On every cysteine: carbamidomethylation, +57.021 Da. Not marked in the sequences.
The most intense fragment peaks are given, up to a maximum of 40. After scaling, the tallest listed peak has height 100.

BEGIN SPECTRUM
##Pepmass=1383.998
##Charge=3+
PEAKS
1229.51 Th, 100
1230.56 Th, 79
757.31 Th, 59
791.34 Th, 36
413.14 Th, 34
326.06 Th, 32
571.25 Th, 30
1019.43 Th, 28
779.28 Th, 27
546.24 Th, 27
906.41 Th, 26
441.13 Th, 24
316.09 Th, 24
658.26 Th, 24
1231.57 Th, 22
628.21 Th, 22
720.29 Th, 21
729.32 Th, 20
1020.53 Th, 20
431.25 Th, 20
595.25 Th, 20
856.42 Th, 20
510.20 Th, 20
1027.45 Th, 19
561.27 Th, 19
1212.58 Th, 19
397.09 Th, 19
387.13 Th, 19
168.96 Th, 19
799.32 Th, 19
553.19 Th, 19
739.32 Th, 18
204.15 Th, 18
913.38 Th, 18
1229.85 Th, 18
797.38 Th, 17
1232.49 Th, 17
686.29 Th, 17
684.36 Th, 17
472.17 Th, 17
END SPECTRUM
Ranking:
1. EVAVDGWVGGFEQSNPAFAYPSPDLSSLPILDNMDNIGK (90%)
Chemical formula: C186H277N45O61S | Calculated mass: 4148.9677 Da | Intensity explained: 51% | Bonds covered: 11 of 38 | Taxon: Trichodesmium erythraeum | Order taken from the database: E1-G6, G10-L28, P29-I30, N33-M34, N36-I37, G38-K39
Ion assignments:
m/z 1229.51: y(11)
m/z 757.31: b(7)
m/z 791.34: y(7)
m/z 413.14: y(4)-H2O
m/z 571.25: b(6)
m/z 1019.43: y(9)
m/z 546.24: y(5)
m/z 906.41: y(8)
m/z 729.32: a(7)
m/z 1020.53: y(9) iso1
m/z 431.25: y(4)
m/z 856.42: b(8)
m/z 510.20: y(9)++
m/z 1212.58: y(11)-NH3
m/z 553.19: b(6)-H2O
m/z 739.32: b(7)-H2O
m/z 204.15: y(2)
m/z 913.38: b(9)

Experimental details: Organism of origin: Trichodesmium erythraeum IMS101. Sample details: strain: IMS101. Proteins were proteolysed with trypsin. The data come from Orbitrap Fusion. Fragment m/z values are accurate only to about 0.5.